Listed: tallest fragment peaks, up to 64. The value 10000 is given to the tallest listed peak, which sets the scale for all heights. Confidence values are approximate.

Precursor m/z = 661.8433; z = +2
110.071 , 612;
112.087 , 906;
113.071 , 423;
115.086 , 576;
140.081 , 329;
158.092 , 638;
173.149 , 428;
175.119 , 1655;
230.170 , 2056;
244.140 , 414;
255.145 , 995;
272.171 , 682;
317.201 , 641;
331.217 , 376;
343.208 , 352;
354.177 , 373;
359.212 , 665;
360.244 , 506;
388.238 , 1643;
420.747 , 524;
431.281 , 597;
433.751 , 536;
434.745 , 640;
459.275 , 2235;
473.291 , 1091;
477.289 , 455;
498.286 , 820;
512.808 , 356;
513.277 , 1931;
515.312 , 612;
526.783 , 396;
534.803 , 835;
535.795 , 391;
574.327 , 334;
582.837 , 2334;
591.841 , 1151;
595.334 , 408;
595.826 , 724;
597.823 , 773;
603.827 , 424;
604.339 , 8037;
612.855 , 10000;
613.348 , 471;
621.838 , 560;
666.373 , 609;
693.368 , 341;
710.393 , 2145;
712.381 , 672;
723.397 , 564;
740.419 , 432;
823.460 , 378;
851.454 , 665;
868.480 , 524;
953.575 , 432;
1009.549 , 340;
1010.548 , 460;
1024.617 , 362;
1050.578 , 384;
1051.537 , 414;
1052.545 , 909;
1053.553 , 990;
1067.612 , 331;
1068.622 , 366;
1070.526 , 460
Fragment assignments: {"y1 +R": 175.119, "b1 +(tmt)-E": 359.212, "b2 +R": 515.312, "b5 +PAG": 740.419, "b6 +Q": 868.480, "b6 2+": 434.745, "y1-NH3": 158.092, "y2-H3PO4": 244.140, "y7-H3PO4": 710.393, "y8-H3PO4 2+": 433.751, "b2-NH3": 498.286, "b3-NH3": 595.334, "b4-NH3": 666.373, "b5-NH3": 723.397, "b6-NH3": 851.454, "b8-H3PO4": 1050.578, "a1": 331.217, "parent-H3PO4 2+": 612.855, "PAGQ internal": 354.177, "immonium R-NH3": 112.087, "cleaved tag": 230.170}
Leading candidate: (tmt)-ERPAGQLS(ph)R, probability 0.99
Calculated mass: 1321.6707 Da | Mass error: +1.1 ppm | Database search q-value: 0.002 | From protein: Segment polarity protein dishevelled homolog DVL-1 (DVL1, O14640) | Position in protein: 618-626 | Measured neutral mass: 1321.672 Da

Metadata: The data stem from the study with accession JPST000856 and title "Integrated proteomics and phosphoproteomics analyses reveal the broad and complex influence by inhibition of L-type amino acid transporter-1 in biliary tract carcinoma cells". The biological source of the sample is Homo sapiens. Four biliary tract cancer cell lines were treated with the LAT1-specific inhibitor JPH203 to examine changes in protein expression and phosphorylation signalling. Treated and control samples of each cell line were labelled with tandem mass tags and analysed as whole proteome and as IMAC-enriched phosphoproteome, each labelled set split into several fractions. The sample was digested using trypsin. Acquisition was done on Q Exactive.